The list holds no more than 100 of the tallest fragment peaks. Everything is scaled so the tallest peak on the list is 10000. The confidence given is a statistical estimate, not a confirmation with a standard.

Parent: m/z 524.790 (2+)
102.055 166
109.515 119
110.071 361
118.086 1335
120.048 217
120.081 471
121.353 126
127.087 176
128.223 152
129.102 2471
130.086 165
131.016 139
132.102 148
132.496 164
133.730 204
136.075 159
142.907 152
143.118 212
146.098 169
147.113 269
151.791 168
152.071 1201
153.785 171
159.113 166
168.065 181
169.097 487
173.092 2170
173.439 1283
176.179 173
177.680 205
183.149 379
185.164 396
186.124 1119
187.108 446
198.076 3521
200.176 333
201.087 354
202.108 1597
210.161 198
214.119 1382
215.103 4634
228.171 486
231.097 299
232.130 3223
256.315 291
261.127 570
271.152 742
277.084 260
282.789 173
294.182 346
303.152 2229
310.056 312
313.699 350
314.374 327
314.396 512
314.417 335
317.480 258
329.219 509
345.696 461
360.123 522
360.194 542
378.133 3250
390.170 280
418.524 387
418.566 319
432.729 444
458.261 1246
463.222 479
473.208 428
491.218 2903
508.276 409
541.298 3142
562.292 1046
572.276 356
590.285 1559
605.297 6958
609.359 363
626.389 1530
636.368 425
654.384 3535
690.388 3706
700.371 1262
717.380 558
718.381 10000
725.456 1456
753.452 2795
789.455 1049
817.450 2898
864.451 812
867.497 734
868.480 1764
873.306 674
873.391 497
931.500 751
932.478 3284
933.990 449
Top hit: KVTEM[Oxidation]LVNV 0.99
Mods: oxidation on M5
Share of listed intensity explained: 59%
Residues the ladder does not order: K1-V2
Marked peaks: 102.06 immonium E, 118.09 y1, 200.18 a2, 210.16 b2-H2O, 214.12 y2-H2O, 215.10 y2-NH3, 228.17 b2, 232.13 y2, 303.15 b5 2+, 329.22 b3, 360.12 int. TEM[Oxidation]-H2O, 360.19 int. M[Oxidation]LV, 378.13 int. TEM[Oxidation], 390.17 int. EM[Oxidation]L, 458.26 b4, 491.22 int. TEM[Oxidation]L, 541.30 b5-CH4SO, 605.30 b5, 654.38 b6-CH4SO, 690.39 a6, 700.37 b6-H2O, 718.38 b6, 753.45 b7-CH4SO, 789.46 a7, 817.45 b7, 867.50 b8-CH4SO, 931.50 b8

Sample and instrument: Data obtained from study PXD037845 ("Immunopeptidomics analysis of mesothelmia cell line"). Taxon: Homo sapiens. No protease was added before measurement. Recorded on Orbitrap Fusion.